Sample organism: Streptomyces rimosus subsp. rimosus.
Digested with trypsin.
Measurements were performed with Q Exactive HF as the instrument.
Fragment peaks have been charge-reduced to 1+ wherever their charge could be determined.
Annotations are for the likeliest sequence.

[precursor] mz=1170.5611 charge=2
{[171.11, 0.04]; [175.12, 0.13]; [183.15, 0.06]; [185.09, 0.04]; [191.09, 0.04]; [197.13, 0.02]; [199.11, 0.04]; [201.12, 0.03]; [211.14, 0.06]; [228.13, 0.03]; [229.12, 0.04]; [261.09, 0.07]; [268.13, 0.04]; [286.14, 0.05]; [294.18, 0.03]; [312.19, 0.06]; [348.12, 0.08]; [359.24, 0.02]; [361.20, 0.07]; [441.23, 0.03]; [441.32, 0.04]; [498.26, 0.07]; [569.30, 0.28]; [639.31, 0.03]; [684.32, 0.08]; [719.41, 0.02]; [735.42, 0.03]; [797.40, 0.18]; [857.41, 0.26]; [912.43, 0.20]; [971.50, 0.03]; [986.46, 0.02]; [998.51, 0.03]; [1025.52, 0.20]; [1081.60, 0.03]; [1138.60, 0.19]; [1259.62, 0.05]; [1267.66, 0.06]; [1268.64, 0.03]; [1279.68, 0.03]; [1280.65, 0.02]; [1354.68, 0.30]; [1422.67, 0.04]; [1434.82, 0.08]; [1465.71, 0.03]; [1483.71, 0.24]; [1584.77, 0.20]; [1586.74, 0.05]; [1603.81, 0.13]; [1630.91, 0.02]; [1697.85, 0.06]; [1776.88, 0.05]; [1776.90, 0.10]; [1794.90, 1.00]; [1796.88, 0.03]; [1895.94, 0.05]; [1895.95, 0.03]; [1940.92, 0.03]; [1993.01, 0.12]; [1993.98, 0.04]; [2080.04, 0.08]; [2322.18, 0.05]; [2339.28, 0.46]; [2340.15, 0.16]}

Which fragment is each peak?
1794.90 = y15; 1354.68 = y11; 569.30 = y4; 857.41 = b8; 1483.71 = y12; 1025.52 = y8; 1584.77 = y13; 912.43 = y7; 1138.60 = y9; 797.40 = y6; 175.12 = y1; 1993.01 = y17; 1776.90 = y15-H2O; 2080.04 = y18; 684.32 = y5; 348.12 = b3; 261.09 = b2; 498.26 = y3; 361.20 = y2; 1267.66 = y10; 183.15 = int(PL-CO); 312.19 = int(TPL); 211.14 = int(PL); 1697.85 = y14; 286.14 = int(SPT); 185.09 = int(SP); 268.13 = int(SPT-H2O); 171.11 = int(PT-CO); 199.11 = int(PT); 229.12 = int(LD); 201.12 = int(LD-CO); 1895.95 = y16; 1465.71 = y12-H2O; 294.18 = int(TPL-H2O); 986.46 = b9

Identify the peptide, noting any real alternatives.
1. MESPTPLTESELLDLDAHWR - 99%

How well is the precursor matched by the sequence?
Taking 1170.5625 as the calculated m/z, the error equals -1.2 ppm.

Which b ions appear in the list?
b2, b3, b8 and b9.